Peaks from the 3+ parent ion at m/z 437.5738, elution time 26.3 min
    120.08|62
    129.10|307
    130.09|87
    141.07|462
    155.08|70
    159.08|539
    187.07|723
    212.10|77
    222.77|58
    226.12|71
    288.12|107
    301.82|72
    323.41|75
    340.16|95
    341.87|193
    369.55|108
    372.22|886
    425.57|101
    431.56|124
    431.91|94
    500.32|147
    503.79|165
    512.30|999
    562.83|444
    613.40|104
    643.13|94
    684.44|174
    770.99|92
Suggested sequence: GETPNQALKPGAK [0.99]
Modified residues: none
Formula: C56H95N17O19
Precursor error: +0.4 ppm
Intensity explained: 79%
Bonds covered: 6 of 12
Source protein: DNA excision repair protein ERCC-1 (ERCC1, P07992)
Residues: 85-97
Taxon: Homo sapiens
Residues the ladder does not order: G1-E2, P4-Q6, P10-K13
Labelled peaks: y4 372.22; y5 500.32; y6 613.40; y7 684.44; y10++ 512.30; y10+++ 341.87; y11++ 562.83; b2 187.07; b3 288.12; y1-H2O 129.10; y1-NH3 130.09; y10-NH3++ 503.79; a2 159.08; int. PG 155.08; int. PN 212.10; int. PGA 226.12; int. PNQ 340.16

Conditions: Organism(s): Homo sapiens. The method of fragmentation was HCD.